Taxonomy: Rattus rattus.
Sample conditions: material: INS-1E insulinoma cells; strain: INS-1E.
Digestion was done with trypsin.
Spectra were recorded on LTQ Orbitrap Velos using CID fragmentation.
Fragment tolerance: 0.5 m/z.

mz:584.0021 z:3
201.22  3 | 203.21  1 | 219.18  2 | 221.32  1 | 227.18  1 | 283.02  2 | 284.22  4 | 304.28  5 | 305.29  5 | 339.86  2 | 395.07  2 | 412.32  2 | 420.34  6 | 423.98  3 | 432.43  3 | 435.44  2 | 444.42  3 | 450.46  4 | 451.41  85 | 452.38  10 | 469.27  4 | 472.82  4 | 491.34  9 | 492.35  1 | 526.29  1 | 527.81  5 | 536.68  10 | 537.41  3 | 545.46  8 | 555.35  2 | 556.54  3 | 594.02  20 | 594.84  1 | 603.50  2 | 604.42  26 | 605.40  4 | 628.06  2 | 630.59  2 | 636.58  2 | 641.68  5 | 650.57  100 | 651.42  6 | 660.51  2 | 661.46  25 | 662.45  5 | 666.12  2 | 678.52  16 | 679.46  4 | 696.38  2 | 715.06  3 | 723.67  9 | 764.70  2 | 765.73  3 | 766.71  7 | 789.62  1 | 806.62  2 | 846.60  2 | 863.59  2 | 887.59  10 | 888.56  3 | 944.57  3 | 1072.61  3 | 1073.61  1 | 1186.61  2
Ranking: {"[iTRAQ8plex]-DALGPEGQNIK[iTRAQ8plex]": "99%"}
PTMs: an iTRAQ 8-plex tag on the N-terminus and an iTRAQ 8-plex tag on K11
Monoisotopic mass: 1748.9882 Da
Intensity explained: 79%
From protein: Pyruvate kinase PKLR (Pklr, P12928)
Residues: 299-309
Neutral mass: 1748.984 Da
Residues the ladder does not order: P5-E6
Peak labels: 650.57: b10++; 451.41: y1; 604.42: b3; 661.46: b4; 594.02: b9++; 678.52: y3; 887.59: b6; 452.38: y1 isotope; 536.68: b8++ or y7-H2O++; 491.34: b2; 545.46: y7++; 420.34: b1; 662.45: b4 isotope; 527.81: b8-H2O++; 679.46: y3 isotope; 472.82: b7++; 605.40: b3 isotope; 888.56: b6 isotope; 444.42: b6++; 432.43: y5++; 1072.61: b8; 944.57: b7; 1186.61: b9; 630.59: y9++; 863.59: y5; 660.51: y3-H2O; 846.60: y5-NH3; 806.62: y4; 492.35: b2 isotope; 1073.61: b8 isotope